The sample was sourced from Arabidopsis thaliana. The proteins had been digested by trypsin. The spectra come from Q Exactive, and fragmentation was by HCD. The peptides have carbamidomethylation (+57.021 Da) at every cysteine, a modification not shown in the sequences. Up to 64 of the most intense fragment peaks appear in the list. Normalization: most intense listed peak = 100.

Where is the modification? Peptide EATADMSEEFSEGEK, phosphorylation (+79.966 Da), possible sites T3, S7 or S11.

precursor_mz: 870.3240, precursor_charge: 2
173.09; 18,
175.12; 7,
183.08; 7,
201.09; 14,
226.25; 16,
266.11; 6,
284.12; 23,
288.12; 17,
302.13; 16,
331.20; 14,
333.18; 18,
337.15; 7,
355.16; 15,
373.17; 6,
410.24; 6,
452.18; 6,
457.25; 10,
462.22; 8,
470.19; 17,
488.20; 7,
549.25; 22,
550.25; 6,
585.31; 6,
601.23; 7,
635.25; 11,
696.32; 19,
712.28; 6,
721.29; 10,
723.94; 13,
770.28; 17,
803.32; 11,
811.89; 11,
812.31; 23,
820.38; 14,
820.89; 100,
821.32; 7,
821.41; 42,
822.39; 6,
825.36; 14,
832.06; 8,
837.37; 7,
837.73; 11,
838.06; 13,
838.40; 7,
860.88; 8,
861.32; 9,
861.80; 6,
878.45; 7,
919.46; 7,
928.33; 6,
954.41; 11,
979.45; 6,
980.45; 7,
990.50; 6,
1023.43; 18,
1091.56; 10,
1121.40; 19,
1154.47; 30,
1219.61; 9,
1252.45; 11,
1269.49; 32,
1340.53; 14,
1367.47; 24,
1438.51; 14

The fragment evidence, b3 at 302.13, y9 at 1121.40 and y11 at 1367.47, agrees with S7 but not with T3. S7 fits y5 at 549.25, y6 at 696.32 and y7 at 825.36; the alternative, S11, fails to. The site turns out to be S7: EATADMS[Phospho]EEFSEGEK.

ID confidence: confident, 99%
Fragment ions:
173.09  a2
183.08  b2-H2O
201.09  b2
284.12  b3-H2O
288.12  int. TAD
302.13  b3
333.18  y3
355.16  b4-H2O
373.17  b4
462.22  y4
470.19  b5-H2O
488.20  b5
549.25  y5
601.23  b6-H2O
635.25  y11-H3PO4^2
696.32  y6
721.29  y13-H3PO4^2
770.28  y13^2
825.36  y7
861.32  parent-H2O^2
861.80  parent-NH3^2
954.41  y8
1023.43  y9-H3PO4
1121.40  y9
1154.47  y10-H3PO4
1252.45  y10
1269.49  y11-H3PO4
1340.53  y12-H3PO4
1367.47  y11
1438.51  y12